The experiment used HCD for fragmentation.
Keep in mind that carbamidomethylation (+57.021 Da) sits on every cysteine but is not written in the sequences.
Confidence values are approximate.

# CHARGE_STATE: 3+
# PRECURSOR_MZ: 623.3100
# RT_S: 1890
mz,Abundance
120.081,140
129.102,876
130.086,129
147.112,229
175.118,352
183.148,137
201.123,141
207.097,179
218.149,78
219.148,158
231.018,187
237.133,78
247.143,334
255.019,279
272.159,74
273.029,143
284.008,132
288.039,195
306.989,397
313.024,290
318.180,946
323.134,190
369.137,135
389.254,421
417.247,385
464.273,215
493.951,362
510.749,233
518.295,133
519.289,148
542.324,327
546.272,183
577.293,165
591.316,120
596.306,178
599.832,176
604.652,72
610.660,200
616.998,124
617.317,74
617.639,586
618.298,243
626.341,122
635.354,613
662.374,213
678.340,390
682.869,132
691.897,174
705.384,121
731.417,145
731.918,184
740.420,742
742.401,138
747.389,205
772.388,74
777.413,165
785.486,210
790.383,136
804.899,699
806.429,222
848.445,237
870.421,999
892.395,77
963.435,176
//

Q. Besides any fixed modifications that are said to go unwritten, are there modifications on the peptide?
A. Modifications to report: none.

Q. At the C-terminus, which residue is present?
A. The residue is lysine (K).

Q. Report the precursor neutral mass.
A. The expression (m/z − 1.00728) × 3 evaluates to 1866.908 Da.

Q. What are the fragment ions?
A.
147.112 → y(1)+
218.149 → y(2)+
577.293 → y(6)+
678.340 → y(7)+
777.413 → y(8)+
848.445 → y(9)+
682.869 → y(13)++
747.389 → y(14)++
804.899 → y(15)++
870.421 → y(16)++
510.749 → b(8)++
546.272 → b(9)++
790.383 → b(14)++
129.102 → y(1)-H2O+
130.086 → y(1)-NH3+
201.123 → y(2)-NH3+
272.159 → y(3)-NH3+
617.317 → p-H2O+++
617.639 → p-NH3+++
318.180 → internal-FVA
417.247 → internal-FVAV
120.081 → immonium F

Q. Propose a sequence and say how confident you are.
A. {"KMDENRFVAVTSSNAAK": "highly likely, 90%"}

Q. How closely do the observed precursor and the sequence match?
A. The computed m/z is 623.3159; the error is therefore -9.4 ppm.

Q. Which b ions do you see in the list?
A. b8, b9 and b14.

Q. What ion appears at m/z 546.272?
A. m/z 546.272 is b(9)++: the first 9 residues (KMDENRFVA), charge 2+.

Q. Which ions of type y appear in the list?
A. y1, y2, y6, y7, y8, y9, y13, y14, y15 and y16.